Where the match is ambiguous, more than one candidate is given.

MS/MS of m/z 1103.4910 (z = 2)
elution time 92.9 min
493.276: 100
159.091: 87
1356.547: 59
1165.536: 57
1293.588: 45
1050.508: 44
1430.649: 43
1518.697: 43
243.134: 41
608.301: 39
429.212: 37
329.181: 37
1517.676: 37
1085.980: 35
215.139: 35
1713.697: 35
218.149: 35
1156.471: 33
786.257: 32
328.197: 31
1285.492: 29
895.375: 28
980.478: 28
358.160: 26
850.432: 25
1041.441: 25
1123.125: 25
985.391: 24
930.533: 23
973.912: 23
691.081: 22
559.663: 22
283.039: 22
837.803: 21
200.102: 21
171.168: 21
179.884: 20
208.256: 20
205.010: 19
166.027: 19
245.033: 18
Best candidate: IEWMESHQDAELEDFQAK (99%)
PTMs: none
Elemental formula: C96H140N24O34S
Precursor error: -0.5 ppm
Cleavages seen: 11 of 17
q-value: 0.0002
Protein: Endoplasmic reticulum chaperone BIP (HSPA5, A0A671V0X6)
Observed mass: 2204.967 Da
What each peak is: 218.149: y2, 493.276: y4, 608.301: y5, 850.432: y7, 1050.508: y9, 1165.536: y10, 1293.588: y11, 1430.649: y12, 1517.676: y13, 243.134: b2, 429.212: b3, 1041.441: b8, 1156.471: b9, 1356.547: b11, 1713.697: b14, 328.197: y3-H2O, 329.181: y3-NH3, 973.912: y16-NH3^2, 895.375: b7-H2O, 215.139: a2, 200.102: int. QA, 358.160: int. LED, 159.091: immonium W

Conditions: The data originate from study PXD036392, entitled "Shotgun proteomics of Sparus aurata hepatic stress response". The sample derives from Sparus aurata. Sample details: material: liver; trial: net handling; time: 45 days. Digestion enzyme: trypsin. The mass spectrometer was Q Exactive.